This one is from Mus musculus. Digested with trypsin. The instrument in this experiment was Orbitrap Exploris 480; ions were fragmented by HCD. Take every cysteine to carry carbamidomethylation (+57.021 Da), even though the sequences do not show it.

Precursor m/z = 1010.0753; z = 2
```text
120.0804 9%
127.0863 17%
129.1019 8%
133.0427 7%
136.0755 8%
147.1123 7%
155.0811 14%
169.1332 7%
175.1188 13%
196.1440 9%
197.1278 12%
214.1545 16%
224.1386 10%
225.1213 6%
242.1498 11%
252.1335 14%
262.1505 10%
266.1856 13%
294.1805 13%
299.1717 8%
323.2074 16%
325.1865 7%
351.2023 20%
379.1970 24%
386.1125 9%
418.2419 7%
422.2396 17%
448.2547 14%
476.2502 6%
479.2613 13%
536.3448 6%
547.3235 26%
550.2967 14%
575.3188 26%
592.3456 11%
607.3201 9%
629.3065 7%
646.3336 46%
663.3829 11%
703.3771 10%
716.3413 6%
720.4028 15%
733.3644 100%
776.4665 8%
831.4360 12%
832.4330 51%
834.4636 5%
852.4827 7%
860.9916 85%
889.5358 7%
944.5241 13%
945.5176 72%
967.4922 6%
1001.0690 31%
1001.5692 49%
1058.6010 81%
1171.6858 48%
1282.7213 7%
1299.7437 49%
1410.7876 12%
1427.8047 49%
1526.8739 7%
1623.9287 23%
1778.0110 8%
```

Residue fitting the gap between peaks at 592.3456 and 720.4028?
Difference 128.0572, in line with glutamine (Q) (residue mass 128.0586).

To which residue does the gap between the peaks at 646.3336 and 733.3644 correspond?
The difference is 87.0308, which corresponds to serine (S), residue mass 87.0320.

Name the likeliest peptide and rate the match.
  QLGPPVQQIILVSPMGVSR (99%)

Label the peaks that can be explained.
127.0863 is internal GP-CO, 155.0811 is internal GP, 169.1332 is internal PV-CO, 175.1188 is y1, 197.1278 is internal PV, 214.1545 is a2, 224.1386 is b2-H2O, 225.1213 is b2-NH3, 242.1498 is b2, 252.1335 is internal GPP, 262.1505 is y2, 294.1805 is internal PPV, 299.1717 is b3, 325.1865 is internal PVQ, 351.2023 is internal GPPV, 379.1970 is b4-NH3, 418.2419 is y4, 422.2396 is internal PPVQ, 476.2502 is b5-NH3, 550.2967 is internal PPVQQ, 575.3188 is b6-NH3, 592.3456 is b6, 629.3065 is y6-NH3, 646.3336 is y6, 663.3829 is internal PPVQQI, 703.3771 is b7-NH3, 716.3413 is y7-NH3, 720.4028 is b7, 733.3644 is y7, 831.4360 is b8-NH3, 832.4330 is y8, 852.4827 is y16-NH3++, 860.9916 is y16++, 944.5241 is b9-NH3, 945.5176 is y9, 1001.0690 is precursor-H2O++, 1001.5692 is precursor-NH3++, 1058.6010 is y10, 1171.6858 is y11, 1282.7213 is y12-NH3, 1299.7437 is y12, 1410.7876 is y13-NH3, 1427.8047 is y13, 1526.8739 is y14, 1623.9287 is y15, 1778.0110 is y17

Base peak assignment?
For m/z 733.3644, the assignment is y7: the last 7 residues (SPMGVSR), charge 1+.

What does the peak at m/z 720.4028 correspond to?
m/z 720.4028 is assigned as b7, that is, the first 7 residues (QLGPPVQ), charge 1+.